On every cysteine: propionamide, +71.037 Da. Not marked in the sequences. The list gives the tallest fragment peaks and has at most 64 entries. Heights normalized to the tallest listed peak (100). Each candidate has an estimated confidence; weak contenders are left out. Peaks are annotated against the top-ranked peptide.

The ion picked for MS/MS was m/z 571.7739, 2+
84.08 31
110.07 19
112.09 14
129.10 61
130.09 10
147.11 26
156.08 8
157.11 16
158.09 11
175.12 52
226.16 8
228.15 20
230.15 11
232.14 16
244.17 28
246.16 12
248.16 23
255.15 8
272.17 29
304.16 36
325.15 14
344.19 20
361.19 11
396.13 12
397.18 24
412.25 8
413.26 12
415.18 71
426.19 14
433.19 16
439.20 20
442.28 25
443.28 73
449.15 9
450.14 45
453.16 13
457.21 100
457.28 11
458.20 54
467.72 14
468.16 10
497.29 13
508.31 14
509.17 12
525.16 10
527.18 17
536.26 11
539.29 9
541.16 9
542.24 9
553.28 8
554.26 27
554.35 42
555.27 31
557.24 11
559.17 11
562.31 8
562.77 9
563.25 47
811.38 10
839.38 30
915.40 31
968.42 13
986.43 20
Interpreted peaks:
175.12	y1 +R
304.16	y2 +E
915.40	y8
458.20	y8^2+
986.43	y9 +A
228.15	b2 +RA
839.38	b8
968.42	b9 +E
157.11	y1-H2O
158.09	y1-NH3
811.38	a8
562.77	prec-H2O^2+
563.25	prec-NH3^2+
112.09	imm. R-NH3
Candidate: RAPPGGCEER
Probability: 0.90
Modifications: only the fixed ones | Elemental formula: C45H75N17O16S | Precursor mass error: +3.0 ppm | Share of listed intensity explained: 26% | Bond coverage: 4 of 9 | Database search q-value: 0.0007

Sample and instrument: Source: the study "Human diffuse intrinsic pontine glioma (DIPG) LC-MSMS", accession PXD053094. The specimen is from Homo sapiens. Sample conditions: material: anti-Flag immunoprecipitate from whole-cell lysate; extract: Flag affinity pull-down, SDS-PAGE gel bands. Cleavage enzyme: trypsin. MS instrument: Q Exactive HF | fragmentation: HCD.